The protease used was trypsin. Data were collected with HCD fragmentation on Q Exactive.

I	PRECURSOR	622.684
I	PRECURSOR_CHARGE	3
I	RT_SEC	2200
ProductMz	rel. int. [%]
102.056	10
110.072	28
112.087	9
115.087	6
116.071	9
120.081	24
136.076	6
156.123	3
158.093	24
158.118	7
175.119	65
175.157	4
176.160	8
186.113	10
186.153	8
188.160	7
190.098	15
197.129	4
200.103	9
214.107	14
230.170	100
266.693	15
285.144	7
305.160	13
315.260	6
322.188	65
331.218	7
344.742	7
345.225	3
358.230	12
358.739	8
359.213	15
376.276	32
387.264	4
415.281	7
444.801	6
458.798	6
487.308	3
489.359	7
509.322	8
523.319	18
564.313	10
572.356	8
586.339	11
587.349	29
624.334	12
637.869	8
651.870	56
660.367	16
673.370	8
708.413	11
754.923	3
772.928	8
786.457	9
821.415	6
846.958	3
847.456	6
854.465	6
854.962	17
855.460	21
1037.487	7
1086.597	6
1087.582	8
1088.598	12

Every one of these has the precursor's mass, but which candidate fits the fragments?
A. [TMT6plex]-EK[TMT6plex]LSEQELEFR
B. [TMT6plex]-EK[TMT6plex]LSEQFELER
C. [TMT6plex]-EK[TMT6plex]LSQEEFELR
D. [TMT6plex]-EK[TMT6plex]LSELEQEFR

A
b and y ions matched to peaks: 14 for A, 9 for B, 9 for C and 11 for D.

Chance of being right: 0.99
Peak identities: 102.056 (imm(E)); 112.087 (imm(R-NH3)); 120.081 (imm(F)); 158.093 (y1-NH3); 175.119 (y1); 230.170 (cleaved tag); 305.160 (y2-NH3); 322.188 (y2); 331.218 (a1); 358.739 (b2++); 359.213 (b1); 415.281 (b3++); 458.798 (b4++); 523.319 (b5++); 564.313 (y4); 587.349 (b6++); 651.870 (b7++); 708.413 (b8++); 772.928 (b9++); 821.415 (y6); 1037.487 (y8)